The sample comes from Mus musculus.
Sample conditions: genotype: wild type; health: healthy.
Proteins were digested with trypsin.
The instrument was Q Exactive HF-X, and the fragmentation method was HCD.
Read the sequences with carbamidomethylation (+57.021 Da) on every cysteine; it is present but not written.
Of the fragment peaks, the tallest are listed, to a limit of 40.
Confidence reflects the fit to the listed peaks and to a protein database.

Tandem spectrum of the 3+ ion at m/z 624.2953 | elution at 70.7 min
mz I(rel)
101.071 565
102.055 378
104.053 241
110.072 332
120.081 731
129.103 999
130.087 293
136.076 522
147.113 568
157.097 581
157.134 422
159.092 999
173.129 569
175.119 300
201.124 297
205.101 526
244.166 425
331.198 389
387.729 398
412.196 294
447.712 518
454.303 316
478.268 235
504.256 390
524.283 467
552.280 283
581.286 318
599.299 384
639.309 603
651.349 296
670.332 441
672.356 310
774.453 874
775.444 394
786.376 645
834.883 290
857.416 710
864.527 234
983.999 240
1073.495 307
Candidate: NHFTVAQSEAFDSVYR
Confidence: firm, 99%
Modified residues: none
Formula: C83H119N23O27
Theoretical neutral mass: 1869.8646 Da
Precursor error: -0.3 ppm
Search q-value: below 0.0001
Organism: Mus musculus
Peaks accounted for: 101.071 = immonium Q; 102.055 = immonium E; 110.072 = immonium H; 120.081 = immonium F; 136.076 = immonium Y; 175.119 = y1; 524.283 = y4; 581.286 = b5-H2O; 599.299 = b5; 639.309 = y5; 670.332 = b6; 786.376 = y6; 857.416 = y7; 1073.495 = y9